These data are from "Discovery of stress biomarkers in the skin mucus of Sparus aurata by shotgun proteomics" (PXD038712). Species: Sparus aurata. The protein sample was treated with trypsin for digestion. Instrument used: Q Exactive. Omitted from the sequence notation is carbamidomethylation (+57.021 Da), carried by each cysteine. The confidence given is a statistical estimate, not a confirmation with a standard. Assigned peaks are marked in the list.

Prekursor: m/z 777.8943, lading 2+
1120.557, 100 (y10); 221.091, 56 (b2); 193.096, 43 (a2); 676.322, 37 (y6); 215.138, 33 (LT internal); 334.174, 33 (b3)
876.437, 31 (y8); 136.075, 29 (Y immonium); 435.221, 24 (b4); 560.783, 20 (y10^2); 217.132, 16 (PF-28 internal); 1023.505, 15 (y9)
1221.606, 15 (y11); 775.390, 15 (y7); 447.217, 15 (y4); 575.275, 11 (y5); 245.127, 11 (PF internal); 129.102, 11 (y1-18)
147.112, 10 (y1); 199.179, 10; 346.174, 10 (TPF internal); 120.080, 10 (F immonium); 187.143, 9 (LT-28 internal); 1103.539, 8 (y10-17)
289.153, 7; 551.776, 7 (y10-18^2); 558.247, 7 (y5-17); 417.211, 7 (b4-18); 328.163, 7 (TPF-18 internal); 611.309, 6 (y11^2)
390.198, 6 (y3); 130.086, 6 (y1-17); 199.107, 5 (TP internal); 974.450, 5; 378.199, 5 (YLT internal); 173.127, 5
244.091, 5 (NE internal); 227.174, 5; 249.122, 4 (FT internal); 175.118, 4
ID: GYLTPFTVTQGNEK - confident
Modifications: none; Precursor error: +0.9 ppm; Intensity explained: 95%; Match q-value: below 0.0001; Observed mass: 1553.774 Da